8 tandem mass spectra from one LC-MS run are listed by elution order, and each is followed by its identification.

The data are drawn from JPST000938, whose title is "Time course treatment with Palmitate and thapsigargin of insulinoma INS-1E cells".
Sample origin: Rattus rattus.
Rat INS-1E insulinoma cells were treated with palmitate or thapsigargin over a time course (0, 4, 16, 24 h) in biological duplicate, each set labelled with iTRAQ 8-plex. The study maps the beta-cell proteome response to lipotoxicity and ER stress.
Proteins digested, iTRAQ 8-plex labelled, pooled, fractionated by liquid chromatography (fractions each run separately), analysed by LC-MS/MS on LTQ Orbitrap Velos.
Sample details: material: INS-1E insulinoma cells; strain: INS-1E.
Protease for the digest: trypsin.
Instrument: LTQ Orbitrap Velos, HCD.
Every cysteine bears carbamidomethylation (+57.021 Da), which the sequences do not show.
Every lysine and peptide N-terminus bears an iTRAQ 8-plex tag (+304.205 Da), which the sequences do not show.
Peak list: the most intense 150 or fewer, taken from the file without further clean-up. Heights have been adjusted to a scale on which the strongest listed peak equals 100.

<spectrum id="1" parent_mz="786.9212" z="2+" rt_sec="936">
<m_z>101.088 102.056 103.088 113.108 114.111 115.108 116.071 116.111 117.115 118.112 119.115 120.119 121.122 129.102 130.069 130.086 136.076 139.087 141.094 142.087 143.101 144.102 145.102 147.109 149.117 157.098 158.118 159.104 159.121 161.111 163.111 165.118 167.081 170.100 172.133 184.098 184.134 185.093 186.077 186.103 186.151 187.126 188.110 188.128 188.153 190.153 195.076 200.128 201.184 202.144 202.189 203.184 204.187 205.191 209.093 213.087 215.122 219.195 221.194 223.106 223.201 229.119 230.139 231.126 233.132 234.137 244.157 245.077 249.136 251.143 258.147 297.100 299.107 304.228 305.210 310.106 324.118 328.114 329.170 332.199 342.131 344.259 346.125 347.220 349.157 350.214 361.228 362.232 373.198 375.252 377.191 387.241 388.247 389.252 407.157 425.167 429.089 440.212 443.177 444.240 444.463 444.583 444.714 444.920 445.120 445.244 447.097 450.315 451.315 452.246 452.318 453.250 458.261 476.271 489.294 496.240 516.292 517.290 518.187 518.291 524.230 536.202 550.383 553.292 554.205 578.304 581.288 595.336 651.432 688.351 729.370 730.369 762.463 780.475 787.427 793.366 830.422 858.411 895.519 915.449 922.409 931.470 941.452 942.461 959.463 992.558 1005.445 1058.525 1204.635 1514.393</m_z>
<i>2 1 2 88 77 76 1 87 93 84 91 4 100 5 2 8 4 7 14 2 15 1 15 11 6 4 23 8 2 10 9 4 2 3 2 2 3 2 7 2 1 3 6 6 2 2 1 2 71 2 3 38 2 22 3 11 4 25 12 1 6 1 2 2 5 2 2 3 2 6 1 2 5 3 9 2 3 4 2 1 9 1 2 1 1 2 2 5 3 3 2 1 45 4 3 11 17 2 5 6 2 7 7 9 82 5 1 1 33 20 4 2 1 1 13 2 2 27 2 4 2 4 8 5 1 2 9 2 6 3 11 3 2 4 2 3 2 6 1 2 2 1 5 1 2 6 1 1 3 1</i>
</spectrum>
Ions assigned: y1+ +K = 451.315, y2+ +V = 550.383, y3+ +T = 651.432, y4+ +E = 780.475, y6+ +PD = 992.558, b1+ +M(+15.99) = 452.246, b2+ +E = 581.288, b4+ +PD = 793.366, b5+ +E = 922.409, y4-H2O+ = 762.463, b2-CH4SO+ = 517.290, b4-CH4SO+ = 729.370, b5-CH4SO+ = 858.411, b6-CH4SO+ = 959.463, b6-H2O+ = 1005.445, b7-CH4SO+ = 1058.525, a2+ = 553.292, Imm-E = 102.056, intact tag = 305.210, reporter ion = 113.108, reporter ion = 114.111, reporter ion = 115.108, reporter ion = 116.111, reporter ion = 117.115, reporter ion = 118.112, reporter ion = 119.115, reporter ion = 120.119, reporter ion = 121.122, y1+ iso1 = 452.318, b1+ iso1 = 453.250, b2-CH4SO+ iso1 = 518.291, b4-CH4SO+ iso1 = 730.369
Best hit: M(+15.99)EPDETVK
Confidence: fairly high

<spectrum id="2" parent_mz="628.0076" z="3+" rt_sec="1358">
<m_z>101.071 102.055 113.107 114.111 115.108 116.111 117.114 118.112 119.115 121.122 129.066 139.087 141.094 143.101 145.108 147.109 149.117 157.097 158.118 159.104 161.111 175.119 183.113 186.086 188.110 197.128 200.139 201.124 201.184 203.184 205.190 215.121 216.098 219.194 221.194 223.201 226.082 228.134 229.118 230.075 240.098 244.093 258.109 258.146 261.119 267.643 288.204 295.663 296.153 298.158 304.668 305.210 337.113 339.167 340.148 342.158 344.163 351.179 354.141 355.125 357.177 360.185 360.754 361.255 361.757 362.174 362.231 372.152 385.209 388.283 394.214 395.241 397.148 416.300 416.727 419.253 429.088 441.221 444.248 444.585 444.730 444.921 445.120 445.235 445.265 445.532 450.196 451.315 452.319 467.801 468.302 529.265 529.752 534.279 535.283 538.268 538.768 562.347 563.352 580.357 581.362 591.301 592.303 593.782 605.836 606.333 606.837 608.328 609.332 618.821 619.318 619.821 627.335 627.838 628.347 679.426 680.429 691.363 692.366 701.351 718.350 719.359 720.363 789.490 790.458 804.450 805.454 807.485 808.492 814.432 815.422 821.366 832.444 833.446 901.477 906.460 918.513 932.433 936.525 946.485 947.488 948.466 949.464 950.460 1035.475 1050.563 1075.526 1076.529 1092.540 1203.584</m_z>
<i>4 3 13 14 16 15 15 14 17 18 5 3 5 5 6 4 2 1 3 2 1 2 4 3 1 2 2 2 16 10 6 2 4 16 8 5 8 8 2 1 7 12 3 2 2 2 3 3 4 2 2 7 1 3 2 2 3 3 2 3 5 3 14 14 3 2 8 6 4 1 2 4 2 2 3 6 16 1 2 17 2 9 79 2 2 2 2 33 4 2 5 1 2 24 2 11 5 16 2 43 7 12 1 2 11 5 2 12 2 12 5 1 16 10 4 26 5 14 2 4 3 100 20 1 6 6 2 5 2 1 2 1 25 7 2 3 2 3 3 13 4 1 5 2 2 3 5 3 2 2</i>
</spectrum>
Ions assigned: y1+ +K = 451.315, y2+ +E = 580.357, y3+ +V = 679.426, y4+ +Q = 807.485, y5+ +E = 936.525, y6+ +N = 1050.563, b1+ +G = 362.231, b2+ +G = 419.253, b3+ +D = 534.279, b4+ +G = 591.301, b5+ +Q = 719.359, b6+ +I = 832.444, b7+ +N = 946.485, b8+ +E = 1075.526, b9+ +Q = 1203.584, y2-H2O+ = 562.347, y4-NH3+ = 790.458, y4-H2O++ = 395.241, y5-H2O+ = 918.513, b5-H2O+ = 701.351, b6-H2O+ = 814.432, b6-NH3+ = 815.422, a5+ = 691.363, a6+ = 804.450, int GQ = 186.086, int IN-CO = 200.139, int VE-CO = 201.124, int NE-CO = 216.098, int NE-H2O = 226.082, int IN = 228.134, int VE = 229.118, int GDG = 230.075, int EQ-H2O = 240.098, int NE = 244.093, int EQ = 258.109, int INE-H2O = 339.167, int NEQ-H2O = 354.141, int INE = 357.177, int NEQ = 372.152, Imm-Q = 101.071, Imm-E = 102.055, intact tag = 305.210, reporter ion = 113.107, reporter ion = 114.111, reporter ion = 115.108, reporter ion = 116.111, reporter ion = 117.114, reporter ion = 118.112, reporter ion = 119.115, reporter ion = 121.122, y1+ iso1 = 452.319, b3+ iso1 = 535.283, y2-H2O+ iso1 = 563.352, y2+ iso1 = 581.362, b4+ iso1 = 592.303, y3+ iso1 = 680.429, a5+ iso1 = 692.366, b5+ iso1 = 720.363, a6+ iso1 = 805.454, y4+ iso1 = 808.492, b6+ iso1 = 833.446, b7+ iso1 = 947.488, b8+ iso1 = 1076.529
Best hit: GGDGQINEQVEK
Confidence: high

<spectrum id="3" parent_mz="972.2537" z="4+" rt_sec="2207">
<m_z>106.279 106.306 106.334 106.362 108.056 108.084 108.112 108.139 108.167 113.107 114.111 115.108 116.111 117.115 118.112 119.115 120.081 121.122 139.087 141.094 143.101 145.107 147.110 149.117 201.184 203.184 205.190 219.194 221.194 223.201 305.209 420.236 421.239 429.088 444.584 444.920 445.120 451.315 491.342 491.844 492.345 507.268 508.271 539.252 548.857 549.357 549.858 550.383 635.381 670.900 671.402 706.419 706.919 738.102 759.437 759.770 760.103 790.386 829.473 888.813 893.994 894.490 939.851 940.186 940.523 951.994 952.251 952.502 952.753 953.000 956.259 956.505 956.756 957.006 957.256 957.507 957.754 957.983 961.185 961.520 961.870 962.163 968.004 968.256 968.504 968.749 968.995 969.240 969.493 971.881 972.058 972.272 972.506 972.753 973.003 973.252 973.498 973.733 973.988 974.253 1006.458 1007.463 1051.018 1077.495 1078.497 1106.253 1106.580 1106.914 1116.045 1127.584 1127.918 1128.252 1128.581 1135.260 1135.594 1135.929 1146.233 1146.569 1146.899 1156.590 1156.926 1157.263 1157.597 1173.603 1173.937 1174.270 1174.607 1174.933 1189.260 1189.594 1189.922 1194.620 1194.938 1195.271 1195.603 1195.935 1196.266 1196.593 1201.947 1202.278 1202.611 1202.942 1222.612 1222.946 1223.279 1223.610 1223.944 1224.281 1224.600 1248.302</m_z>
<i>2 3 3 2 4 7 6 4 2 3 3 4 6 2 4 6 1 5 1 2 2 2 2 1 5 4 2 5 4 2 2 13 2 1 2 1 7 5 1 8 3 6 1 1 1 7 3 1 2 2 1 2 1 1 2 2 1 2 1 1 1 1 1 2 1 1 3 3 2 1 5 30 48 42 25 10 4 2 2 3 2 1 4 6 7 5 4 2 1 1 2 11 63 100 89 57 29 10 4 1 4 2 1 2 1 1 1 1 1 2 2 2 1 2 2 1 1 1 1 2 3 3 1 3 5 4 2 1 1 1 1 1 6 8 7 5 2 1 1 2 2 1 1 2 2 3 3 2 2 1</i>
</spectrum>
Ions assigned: y1+ +K = 451.315, y2+ +V = 550.383, y3++ +K = 491.844, b1+ +D = 420.236, b2+ +S = 507.268, b5+ +PGE = 790.386, b7+ +TD = 1006.458, b8+ +A = 1077.495, b15++ = 1051.018, parent-CH4SO++++ = 956.259, parent-NH3++++ = 968.004, intact tag = 305.209, reporter ion = 113.107, reporter ion = 114.111, reporter ion = 115.108, reporter ion = 116.111, reporter ion = 117.115, reporter ion = 118.112, reporter ion = 119.115, reporter ion = 121.122, b1+ iso1 = 421.239, y3++ iso1 = 492.345, b2+ iso1 = 508.271, parent-NH3++++ iso1 = 968.256, parent-NH3++++ iso2 = 968.504, parent-NH3++++ iso3 = 968.749, b7+ iso1 = 1007.463, b8+ iso1 = 1078.497
Best hit: DSPGETDAFGNSEGKEM(+15.99)VAAGDNKVK
Confidence: fairly high

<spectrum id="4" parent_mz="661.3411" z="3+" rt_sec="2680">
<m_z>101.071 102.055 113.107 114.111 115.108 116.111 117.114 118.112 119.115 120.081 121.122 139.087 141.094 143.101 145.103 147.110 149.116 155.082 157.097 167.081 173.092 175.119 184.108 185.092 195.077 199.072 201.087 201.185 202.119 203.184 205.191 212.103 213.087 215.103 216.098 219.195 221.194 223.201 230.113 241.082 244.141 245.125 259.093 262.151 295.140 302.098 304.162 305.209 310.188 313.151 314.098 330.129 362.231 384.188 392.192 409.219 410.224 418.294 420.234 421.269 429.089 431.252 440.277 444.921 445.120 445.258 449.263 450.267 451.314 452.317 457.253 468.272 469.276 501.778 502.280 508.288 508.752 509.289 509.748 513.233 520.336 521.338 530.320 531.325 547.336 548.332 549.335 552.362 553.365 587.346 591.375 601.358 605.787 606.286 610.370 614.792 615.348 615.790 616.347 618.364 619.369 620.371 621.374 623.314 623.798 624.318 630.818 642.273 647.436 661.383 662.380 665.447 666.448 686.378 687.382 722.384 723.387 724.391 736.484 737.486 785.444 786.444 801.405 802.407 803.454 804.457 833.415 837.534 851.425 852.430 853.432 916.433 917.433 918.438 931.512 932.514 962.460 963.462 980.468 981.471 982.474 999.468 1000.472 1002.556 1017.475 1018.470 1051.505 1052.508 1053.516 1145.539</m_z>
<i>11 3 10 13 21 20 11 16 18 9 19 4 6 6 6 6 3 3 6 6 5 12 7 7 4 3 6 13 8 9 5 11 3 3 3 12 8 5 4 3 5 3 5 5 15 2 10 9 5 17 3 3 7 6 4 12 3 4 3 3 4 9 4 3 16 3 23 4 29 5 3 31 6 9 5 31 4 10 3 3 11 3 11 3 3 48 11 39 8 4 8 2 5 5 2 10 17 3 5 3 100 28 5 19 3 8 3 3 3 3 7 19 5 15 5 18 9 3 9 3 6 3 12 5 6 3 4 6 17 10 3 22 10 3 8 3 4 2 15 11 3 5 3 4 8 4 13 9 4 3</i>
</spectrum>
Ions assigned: y1+ +R = 175.119, y2+ +S = 262.151, y3+ +F = 409.219, y4+ +V = 508.288, y5+ +D = 623.314, y6+ +V = 722.384, y7+ +E = 851.425, y8+ +E = 980.468, y9+ +A = 1051.505, b1+ +G = 362.231, b2+ +S = 449.263, b3+ +V = 548.332, b4+ +A = 619.369, b6+ +PS = 803.454, b7+ +Q = 931.512, b8+ +A = 1002.556, y2-H2O+ = 244.141, y2-NH3+ = 245.125, y3-NH3+ = 392.192, y5-NH3+ = 606.286, y7-H2O+ = 833.415, y8-H2O+ = 962.460, b2-H2O+ = 431.252, b3-H2O+ = 530.320, b4-H2O+ = 601.358, b6-H2O+ = 785.444, a2+ = 421.269, a3+ = 520.336, a4+ = 591.375, int PS-CO = 157.097, int PS-H2O = 167.081, int AE-CO = 173.092, int PS = 185.092, int AE = 201.087, int VD = 215.103, int SQ = 216.098, int EE-H2O = 241.082, int EE = 259.093, int PSQ-H2O = 295.140, int PSQ = 313.151, int AEE = 330.129, int APSQ = 384.188, int PSQAE = 513.233, int PSQAEE = 642.273, Imm-Q = 101.071, Imm-E = 102.055, intact tag = 305.209, reporter ion = 113.107, reporter ion = 114.111, reporter ion = 115.108, reporter ion = 116.111, reporter ion = 117.114, reporter ion = 118.112, reporter ion = 119.115, reporter ion = 121.122, y3+ iso1 = 410.224, b2+ iso1 = 450.267, y4+ iso1 = 509.289, a3+ iso1 = 521.338, b3-H2O+ iso1 = 531.325, b3+ iso1 = 549.335, b4+ iso1 = 620.371, b4+ iso2 = 621.374, y5+ iso1 = 624.318, y6+ iso1 = 723.387, y6+ iso2 = 724.391, b6-H2O+ iso1 = 786.444, b6+ iso1 = 804.457, y7+ iso1 = 852.430, y7+ iso2 = 853.432, b7+ iso1 = 932.514, y8-H2O+ iso1 = 963.462, y8+ iso1 = 981.471, y8+ iso2 = 982.474, y9+ iso1 = 1052.508, y9+ iso2 = 1053.516
Best hit: GSVAPSQAEEVDVFSR
Confidence: high

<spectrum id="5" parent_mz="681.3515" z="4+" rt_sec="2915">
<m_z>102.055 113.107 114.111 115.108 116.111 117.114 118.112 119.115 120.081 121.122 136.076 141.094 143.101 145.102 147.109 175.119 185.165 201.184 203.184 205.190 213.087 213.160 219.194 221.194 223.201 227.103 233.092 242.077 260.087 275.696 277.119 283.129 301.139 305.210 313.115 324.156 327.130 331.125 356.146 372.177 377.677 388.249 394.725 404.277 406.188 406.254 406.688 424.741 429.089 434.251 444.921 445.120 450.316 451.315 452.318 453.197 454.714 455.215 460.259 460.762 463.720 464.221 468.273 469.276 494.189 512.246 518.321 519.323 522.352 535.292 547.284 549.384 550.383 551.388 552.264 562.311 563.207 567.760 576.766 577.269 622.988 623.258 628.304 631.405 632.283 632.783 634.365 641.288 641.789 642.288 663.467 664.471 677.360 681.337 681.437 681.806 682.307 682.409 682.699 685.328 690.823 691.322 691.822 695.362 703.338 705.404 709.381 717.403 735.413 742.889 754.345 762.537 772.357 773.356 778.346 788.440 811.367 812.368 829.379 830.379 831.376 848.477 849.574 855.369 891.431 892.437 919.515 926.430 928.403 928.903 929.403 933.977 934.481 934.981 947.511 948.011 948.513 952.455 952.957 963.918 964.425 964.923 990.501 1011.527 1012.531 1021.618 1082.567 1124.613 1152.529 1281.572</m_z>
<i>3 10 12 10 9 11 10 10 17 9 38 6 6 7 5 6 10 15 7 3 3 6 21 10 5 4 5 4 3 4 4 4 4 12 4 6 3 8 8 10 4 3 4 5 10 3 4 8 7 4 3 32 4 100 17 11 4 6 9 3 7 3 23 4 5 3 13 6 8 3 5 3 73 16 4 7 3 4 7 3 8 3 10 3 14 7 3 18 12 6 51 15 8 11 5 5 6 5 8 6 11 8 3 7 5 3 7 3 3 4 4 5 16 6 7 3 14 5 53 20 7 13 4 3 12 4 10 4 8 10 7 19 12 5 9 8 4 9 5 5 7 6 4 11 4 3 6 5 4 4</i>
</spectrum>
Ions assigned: y1+ +K = 451.315, y2+ +V = 550.383, y2++ = 275.696, y3+ +L = 663.467, y4+ +V = 762.537, y5+ +S = 849.574, y7+ +GD = 1021.618, y15++ = 947.511, b1+ +Y = 468.273, b2+ +C = 628.304, b3+ +G = 685.328, b4+ +S = 772.357, b5+ +G = 829.379, b6+ +P = 926.430, b8+ +PE = 1152.529, b9+ +E = 1281.572, b4-H2O+ = 754.345, b5-H2O+ = 811.367, int VL-CO = 185.165, int VL = 213.160, int PE = 227.103, int GDS-H2O = 242.077, int GDS = 260.087, int PPE = 324.156, int SAGD = 331.125, int PEE = 356.146, int PPEE = 453.197, int PEEV = 455.215, int PPEEV = 552.264, Imm-E = 102.055, Imm-Y = 136.076, intact tag = 305.210, reporter ion = 113.107, reporter ion = 114.111, reporter ion = 115.108, reporter ion = 116.111, reporter ion = 117.114, reporter ion = 118.112, reporter ion = 119.115, reporter ion = 121.122, y1+ iso1 = 452.318, b1+ iso1 = 469.276, y2+ iso1 = 551.388, y3+ iso1 = 664.471, b4+ iso1 = 773.356, b5-H2O+ iso1 = 812.368, b5+ iso1 = 830.379, b5+ iso2 = 831.376, y15++ iso1 = 948.011, y15++ iso2 = 948.513
Best hit: YCGSGPPEEVYSAGDSVLVK
Confidence: high

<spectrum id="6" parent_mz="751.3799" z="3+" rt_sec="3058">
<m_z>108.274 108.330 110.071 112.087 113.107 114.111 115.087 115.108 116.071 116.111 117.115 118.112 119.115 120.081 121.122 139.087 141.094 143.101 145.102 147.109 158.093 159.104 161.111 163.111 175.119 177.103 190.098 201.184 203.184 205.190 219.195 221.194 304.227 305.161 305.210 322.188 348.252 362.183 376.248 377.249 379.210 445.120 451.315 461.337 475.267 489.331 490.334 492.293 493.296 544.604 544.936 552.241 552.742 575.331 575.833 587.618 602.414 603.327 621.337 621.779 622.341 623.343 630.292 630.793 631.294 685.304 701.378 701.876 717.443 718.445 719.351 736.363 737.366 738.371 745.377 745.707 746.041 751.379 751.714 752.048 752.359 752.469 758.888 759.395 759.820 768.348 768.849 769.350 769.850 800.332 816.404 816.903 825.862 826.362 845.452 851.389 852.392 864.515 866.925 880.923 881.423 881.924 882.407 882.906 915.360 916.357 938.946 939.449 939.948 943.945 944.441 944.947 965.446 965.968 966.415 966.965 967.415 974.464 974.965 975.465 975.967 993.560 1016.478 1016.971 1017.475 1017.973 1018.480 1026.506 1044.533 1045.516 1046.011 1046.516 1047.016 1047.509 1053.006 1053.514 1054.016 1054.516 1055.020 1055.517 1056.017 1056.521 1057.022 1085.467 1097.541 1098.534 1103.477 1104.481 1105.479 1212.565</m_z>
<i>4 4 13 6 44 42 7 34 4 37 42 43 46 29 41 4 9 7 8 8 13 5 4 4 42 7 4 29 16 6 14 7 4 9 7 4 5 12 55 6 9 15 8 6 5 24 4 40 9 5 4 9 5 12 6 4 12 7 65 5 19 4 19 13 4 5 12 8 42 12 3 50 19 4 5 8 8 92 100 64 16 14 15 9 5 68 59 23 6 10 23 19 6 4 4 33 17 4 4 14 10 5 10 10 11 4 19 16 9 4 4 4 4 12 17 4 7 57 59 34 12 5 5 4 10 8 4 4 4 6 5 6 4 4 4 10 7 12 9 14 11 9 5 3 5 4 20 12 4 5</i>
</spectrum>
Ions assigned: y1+ +R = 175.119, y2+ +F = 322.188, y3+ +G = 379.210, y4+ +L = 492.293, y5+ +E = 621.337, y6+ +D = 736.363, y7+ +D = 851.389, y8+ +D = 966.415, y9+ +H = 1103.477, y9++ = 552.241, y10++ +R = 630.292, y12++ +FE = 768.348, y13++ +D = 825.862, y14++ +L = 882.407, y15++ +L = 938.946, b1+ +A = 376.248, b2+ +L = 489.331, b3+ +L = 602.414, b4+ +D = 717.443, b5+ +F = 864.515, b6+ +E = 993.560, b7++ +R = 575.331, b9++ +HD = 701.378, b10++ +D = 758.888, b11++ +D = 816.404, b12++ +E = 880.923, b14++ +LG = 965.968, y1-NH3+ = 158.093, y2-NH3+ = 305.161, y3-NH3+ = 362.183, y4-NH3+ = 475.267, y5-H2O+ = 603.327, y9-H2O+ = 1085.467, y10-NH3++ = 621.779, a1+ = 348.252, a2+ = 461.337, parent-H2O+++ = 745.377, parent-NH3+++ = 745.707, parent+++ = 751.379, Imm-H = 110.071, Imm-R-NH3 = 112.087, intact tag = 305.210, reporter ion = 113.107, reporter ion = 114.111, reporter ion = 115.108, reporter ion = 116.111, reporter ion = 117.115, reporter ion = 118.112, reporter ion = 119.115, reporter ion = 121.122, b1+ iso1 = 377.249, b2+ iso1 = 490.334, y4+ iso1 = 493.296, y9++ iso1 = 552.742, b7++ iso1 = 575.833, y5+ iso1 = 622.341, y5+ iso2 = 623.343, y10++ iso1 = 630.793, y10++ iso2 = 631.294, b9++ iso1 = 701.876, b4+ iso1 = 718.445, y6+ iso1 = 737.366, y6+ iso2 = 738.371, parent-NH3+++ iso1 = 746.041, parent+++ iso1 = 751.714, parent+++ iso2 = 752.048, b10++ iso1 = 759.395, y12++ iso1 = 768.849, y12++ iso2 = 769.350, y12++ iso3 = 769.850, b11++ iso1 = 816.903, y13++ iso1 = 826.362, y7+ iso1 = 852.392, b12++ iso1 = 881.423, b12++ iso2 = 881.924, y14++ iso1 = 882.906, y15++ iso1 = 939.449, y15++ iso2 = 939.948, y8+ iso1 = 967.415, y9+ iso1 = 1104.481, y9+ iso2 = 1105.479
Best hit: ALLDFERHDDDELGFR
Confidence: high

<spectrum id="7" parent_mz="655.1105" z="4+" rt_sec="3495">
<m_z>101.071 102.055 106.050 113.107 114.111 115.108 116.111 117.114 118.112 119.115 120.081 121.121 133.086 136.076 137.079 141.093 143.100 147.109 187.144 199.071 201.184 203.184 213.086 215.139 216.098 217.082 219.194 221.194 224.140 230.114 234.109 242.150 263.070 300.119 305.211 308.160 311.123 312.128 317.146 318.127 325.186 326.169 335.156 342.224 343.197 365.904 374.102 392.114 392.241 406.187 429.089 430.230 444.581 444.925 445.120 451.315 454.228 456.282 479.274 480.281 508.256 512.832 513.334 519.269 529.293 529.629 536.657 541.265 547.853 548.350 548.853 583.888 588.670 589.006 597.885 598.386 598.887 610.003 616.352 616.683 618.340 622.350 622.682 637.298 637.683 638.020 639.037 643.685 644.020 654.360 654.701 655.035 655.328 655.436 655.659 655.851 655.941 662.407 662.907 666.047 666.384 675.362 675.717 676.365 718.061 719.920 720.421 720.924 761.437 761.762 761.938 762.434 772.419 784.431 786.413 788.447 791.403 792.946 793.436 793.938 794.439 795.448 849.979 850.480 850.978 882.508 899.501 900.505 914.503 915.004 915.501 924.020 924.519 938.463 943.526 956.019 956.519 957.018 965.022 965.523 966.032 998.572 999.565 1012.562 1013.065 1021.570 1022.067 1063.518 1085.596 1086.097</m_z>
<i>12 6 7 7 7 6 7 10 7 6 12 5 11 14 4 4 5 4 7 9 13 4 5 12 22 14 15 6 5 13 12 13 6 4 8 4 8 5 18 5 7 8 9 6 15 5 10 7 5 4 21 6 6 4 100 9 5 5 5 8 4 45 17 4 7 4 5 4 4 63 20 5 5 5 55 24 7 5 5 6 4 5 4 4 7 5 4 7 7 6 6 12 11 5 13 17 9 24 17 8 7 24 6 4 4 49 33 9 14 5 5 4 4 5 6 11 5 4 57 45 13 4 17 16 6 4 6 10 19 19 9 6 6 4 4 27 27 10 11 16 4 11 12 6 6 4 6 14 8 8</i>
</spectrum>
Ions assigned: y1+ +S = 106.050, y2+ +Q = 234.109, y3+ +T = 335.156, b1+ +S = 392.241, b2+ +S = 479.274, b4++ +LK = 512.832, b5++ +A = 548.350, b6++ +V = 597.885, b7++ +E = 662.407, b8++ +D = 719.920, b9++ +M(+15.99) = 793.436, b10++ +L = 849.979, b11++ +E = 914.503, b12++ +T = 965.022, b13++ +L = 1021.570, b14++ +Q = 1085.596, y2-H2O+ = 216.098, y2-NH3+ = 217.082, y3-H2O+ = 317.146, y3-NH3+ = 318.127, y4-H2O+ = 430.230, y7-H2O+ = 772.419, b9-H2O++ = 784.431, b12-H2O++ = 956.019, b13-H2O++ = 1012.562, int TL-CO = 187.144, int TL = 215.139, int TQ = 230.114, int LQ = 242.150, int DM(+15.99) = 263.070, int TLQ-H2O = 325.186, int TLQ = 343.197, int EDM(+15.99)-H2O = 374.102, int EDM(+15.99) = 392.114, int TLQI = 456.282, Imm-Q = 101.071, Imm-E = 102.055, intact tag = 305.211, reporter ion = 113.107, reporter ion = 114.111, reporter ion = 115.108, reporter ion = 116.111, reporter ion = 117.114, reporter ion = 118.112, reporter ion = 119.115, reporter ion = 121.121, b4++ iso1 = 513.334, b5++ iso1 = 548.853, b6++ iso1 = 598.386, b6++ iso2 = 598.887, b7++ iso1 = 662.907, b8++ iso1 = 720.421, b8++ iso2 = 720.924, b9++ iso1 = 793.938, b9++ iso2 = 794.439, b10++ iso1 = 850.480, b10++ iso2 = 850.978, b11++ iso1 = 915.004, b11++ iso2 = 915.501, b12-H2O++ iso1 = 956.519, b12-H2O++ iso2 = 957.018, b12++ iso1 = 965.523, b12++ iso2 = 966.032, b13-H2O++ iso1 = 1013.065, b13++ iso1 = 1022.067, b14++ iso1 = 1086.097
Best hit: SSLKAVEDM(+15.99)LETLQITQS
Confidence: high

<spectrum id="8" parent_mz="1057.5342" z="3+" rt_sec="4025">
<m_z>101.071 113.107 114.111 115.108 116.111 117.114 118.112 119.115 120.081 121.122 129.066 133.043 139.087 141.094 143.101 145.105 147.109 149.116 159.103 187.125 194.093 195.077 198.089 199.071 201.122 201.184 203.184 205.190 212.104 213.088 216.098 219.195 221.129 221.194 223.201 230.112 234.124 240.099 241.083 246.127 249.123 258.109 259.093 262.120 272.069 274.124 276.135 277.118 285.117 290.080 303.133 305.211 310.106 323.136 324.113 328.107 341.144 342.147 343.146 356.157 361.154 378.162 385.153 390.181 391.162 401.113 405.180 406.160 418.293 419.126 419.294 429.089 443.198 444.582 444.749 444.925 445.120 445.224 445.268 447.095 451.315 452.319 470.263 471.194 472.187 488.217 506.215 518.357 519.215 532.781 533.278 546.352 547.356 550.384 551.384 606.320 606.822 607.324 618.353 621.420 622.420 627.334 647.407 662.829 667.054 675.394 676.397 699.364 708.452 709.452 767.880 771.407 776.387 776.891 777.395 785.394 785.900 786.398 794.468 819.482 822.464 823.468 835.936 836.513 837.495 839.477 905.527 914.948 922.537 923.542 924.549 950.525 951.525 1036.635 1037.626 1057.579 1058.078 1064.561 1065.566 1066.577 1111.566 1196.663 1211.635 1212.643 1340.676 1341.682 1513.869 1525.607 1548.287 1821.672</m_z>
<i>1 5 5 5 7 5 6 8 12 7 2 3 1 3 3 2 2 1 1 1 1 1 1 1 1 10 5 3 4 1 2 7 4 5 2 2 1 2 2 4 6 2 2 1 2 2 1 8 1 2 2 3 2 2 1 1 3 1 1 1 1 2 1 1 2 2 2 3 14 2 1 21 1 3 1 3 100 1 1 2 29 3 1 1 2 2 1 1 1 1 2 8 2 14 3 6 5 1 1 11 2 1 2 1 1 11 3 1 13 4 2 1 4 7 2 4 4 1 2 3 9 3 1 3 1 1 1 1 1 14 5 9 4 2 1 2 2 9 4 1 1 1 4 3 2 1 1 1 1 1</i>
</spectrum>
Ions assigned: y1+ +K = 451.315, y2+ +V = 550.384, y3+ +A = 621.420, y4+ +S = 708.452, y5+ +Q = 836.513, y6+ +S = 923.542, y7+ +I = 1036.635, y8+ +C = 1196.663, b1+ +L = 418.293, b2+ +Q = 546.352, b3+ +E = 675.394, b4+ +F = 822.464, b5+ +Q = 950.525, b6+ +N = 1064.561, b7+ +F = 1211.635, b8+ +E = 1340.676, y5-NH3+ = 819.482, y6-H2O+ = 905.527, a2+ = 518.357, a3+ = 647.407, a4+ = 794.468, a5+ = 922.537, int SQS-H2O = 285.117, int SQS = 303.133, int CIS-H2O = 343.146, int CIS = 361.154, int TFE = 378.162, int FQN = 390.181, int NFE = 391.162, int EEC-H2O = 401.113, int QEF = 405.180, int FEE = 406.160, int EEC = 419.126, int FEQT = 506.215, int EFQN = 519.215, Imm-Q = 101.071, Imm-C(cam) = 133.043, intact tag = 305.211, reporter ion = 113.107, reporter ion = 114.111, reporter ion = 115.108, reporter ion = 116.111, reporter ion = 117.114, reporter ion = 118.112, reporter ion = 119.115, reporter ion = 121.122, b1+ iso1 = 419.294, y1+ iso1 = 452.319, b2+ iso1 = 547.356, y2+ iso1 = 551.384, y3+ iso1 = 622.420, b3+ iso1 = 676.397, y4+ iso1 = 709.452, b4+ iso1 = 823.468, y6+ iso1 = 924.549, b5+ iso1 = 951.525, y7+ iso1 = 1037.626, b6+ iso1 = 1065.566, b6+ iso2 = 1066.577, b7+ iso1 = 1212.643, b8+ iso1 = 1341.682
Best hit: LQEFQNFEQTFEECISQSAVK
Confidence: high